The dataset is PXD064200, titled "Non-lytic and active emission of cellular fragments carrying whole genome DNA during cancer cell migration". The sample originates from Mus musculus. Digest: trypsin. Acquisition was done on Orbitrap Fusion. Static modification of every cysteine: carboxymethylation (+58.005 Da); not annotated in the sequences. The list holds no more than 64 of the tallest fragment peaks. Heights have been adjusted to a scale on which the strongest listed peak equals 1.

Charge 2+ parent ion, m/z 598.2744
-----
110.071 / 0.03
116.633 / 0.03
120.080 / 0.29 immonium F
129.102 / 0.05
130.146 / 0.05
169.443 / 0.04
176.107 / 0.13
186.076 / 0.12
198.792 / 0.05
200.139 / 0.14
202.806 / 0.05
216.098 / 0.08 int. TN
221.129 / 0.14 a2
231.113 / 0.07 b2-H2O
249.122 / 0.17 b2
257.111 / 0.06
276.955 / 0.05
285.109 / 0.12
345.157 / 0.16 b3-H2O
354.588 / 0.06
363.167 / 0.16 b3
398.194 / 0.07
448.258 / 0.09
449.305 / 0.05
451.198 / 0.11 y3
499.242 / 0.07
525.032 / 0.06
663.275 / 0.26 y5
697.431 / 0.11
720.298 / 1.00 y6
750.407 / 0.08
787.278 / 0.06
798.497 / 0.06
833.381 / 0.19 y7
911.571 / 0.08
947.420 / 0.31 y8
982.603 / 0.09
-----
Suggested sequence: FTNIGPDT(+27.99)M(+15.99)R (85%)
Molecular formula: C50H78N14O18S | Bond coverage: 5 of 9 | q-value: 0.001 | Protein's organism: Mus musculus